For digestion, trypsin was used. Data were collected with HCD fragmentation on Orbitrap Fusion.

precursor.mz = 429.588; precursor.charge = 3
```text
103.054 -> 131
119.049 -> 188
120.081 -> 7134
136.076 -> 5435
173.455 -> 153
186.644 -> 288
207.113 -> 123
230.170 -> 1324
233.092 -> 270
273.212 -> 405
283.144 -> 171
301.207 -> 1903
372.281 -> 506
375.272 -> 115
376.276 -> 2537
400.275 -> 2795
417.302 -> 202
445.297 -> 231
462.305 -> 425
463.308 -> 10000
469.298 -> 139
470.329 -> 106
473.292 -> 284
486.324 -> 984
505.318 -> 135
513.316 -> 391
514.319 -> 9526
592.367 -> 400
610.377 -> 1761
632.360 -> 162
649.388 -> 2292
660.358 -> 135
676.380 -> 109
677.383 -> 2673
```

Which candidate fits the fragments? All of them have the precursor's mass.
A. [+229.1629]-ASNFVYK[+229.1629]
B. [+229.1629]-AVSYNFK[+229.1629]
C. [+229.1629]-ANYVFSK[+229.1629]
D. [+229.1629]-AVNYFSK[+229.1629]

The answer is D, [+229.1629]-AVNYFSK[+229.1629]. b and y ions that find a matching peak: 2 for A, 3 for B, 5 for C and 7 for D.

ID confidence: near certain
Peak labels:
463.308	y2
514.319	b3
120.081	Imm-F
136.076	Imm-Y
400.275	b2
677.383	b4
376.276	y1
649.388	a4
301.207	b1
610.377	y3
230.170	tag ion
486.324	a3
372.281	a2
273.212	a1
592.367	y3-H2O
445.297	y2-H2O
660.358	b4-NH3